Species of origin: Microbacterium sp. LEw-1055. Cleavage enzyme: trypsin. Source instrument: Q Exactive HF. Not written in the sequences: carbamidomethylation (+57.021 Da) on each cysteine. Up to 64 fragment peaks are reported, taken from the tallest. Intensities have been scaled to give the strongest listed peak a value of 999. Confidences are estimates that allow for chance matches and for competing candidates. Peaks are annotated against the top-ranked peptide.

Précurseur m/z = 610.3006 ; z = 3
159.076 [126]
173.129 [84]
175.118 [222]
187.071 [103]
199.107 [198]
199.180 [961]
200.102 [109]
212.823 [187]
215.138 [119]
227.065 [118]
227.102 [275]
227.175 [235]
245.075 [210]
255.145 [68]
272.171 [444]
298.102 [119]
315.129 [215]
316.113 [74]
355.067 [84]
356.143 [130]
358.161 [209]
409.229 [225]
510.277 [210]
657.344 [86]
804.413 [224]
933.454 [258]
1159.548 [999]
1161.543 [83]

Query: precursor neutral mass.
1827.880 Da = 3 × (m/z − 1.00728).

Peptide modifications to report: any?
None.

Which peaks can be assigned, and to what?
internal DA-CO = 159.076, y1 = 175.118, internal DA = 187.071, internal PE-CO = 199.107, a2 = 199.180, internal AQ = 200.102, internal ED-H2O = 227.065, internal PE = 227.102, b2 = 227.175, internal ED = 245.075, y2-NH3 = 255.145, y2 = 272.171, internal EDA-H2O = 298.102, internal DAQ = 315.129, internal EDA = 316.113, internal PEE = 356.143, internal LED = 358.161, y3 = 409.229, y4 = 510.277, y5 = 657.344, y6 = 804.413, y7 = 933.454, y9 = 1159.548

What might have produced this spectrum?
{"ILEDAQPEEFFTHPR": "99%"}

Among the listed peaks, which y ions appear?
y1, y2, y3, y4, y5, y6, y7 and y9.

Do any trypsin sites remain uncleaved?
None.

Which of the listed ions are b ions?
b2.

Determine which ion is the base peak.
The ion y9 gives the peak at m/z 1159.548; it corresponds to the last 9 residues (PEEFFTHPR), charge 1+.